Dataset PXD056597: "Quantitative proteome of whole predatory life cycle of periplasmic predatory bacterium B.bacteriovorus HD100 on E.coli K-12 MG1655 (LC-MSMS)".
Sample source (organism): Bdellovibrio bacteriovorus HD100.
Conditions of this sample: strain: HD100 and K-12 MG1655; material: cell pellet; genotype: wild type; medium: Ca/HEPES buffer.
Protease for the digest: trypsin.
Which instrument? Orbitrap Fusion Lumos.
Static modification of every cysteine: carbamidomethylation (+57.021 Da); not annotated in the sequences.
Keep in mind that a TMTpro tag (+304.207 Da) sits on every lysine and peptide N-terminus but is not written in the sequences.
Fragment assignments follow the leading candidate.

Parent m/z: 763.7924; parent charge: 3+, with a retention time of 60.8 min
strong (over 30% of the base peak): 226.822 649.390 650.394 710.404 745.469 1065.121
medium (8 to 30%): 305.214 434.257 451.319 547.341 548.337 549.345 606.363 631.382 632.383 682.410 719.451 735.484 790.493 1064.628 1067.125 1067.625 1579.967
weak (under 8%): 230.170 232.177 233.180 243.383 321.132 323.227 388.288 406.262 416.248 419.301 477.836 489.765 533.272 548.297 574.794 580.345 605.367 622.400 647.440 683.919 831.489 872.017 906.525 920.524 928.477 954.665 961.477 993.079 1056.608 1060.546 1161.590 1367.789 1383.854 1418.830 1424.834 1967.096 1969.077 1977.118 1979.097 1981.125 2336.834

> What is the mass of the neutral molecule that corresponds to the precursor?
Evaluating 3 × (m/z − 1.00728) gives 2288.355 Da.

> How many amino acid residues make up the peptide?
It has 12 residues.

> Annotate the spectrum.
whole tag = 305.214, a(1) = 406.262, b(1) = 434.257, y(1) = 451.319, y(3)^2 = 477.836, b(2) = 547.341, a(3) = 682.410, y(7)-NH3^2 = 683.919, b(3) = 710.404, y(9)^2 = 790.493, y(10)^2 = 872.017, b(5) = 906.525, y(3) = 954.665, y(7) = 1383.854, y(9) = 1579.967

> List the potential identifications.
- ELYPVNSEVAKK, probability 99%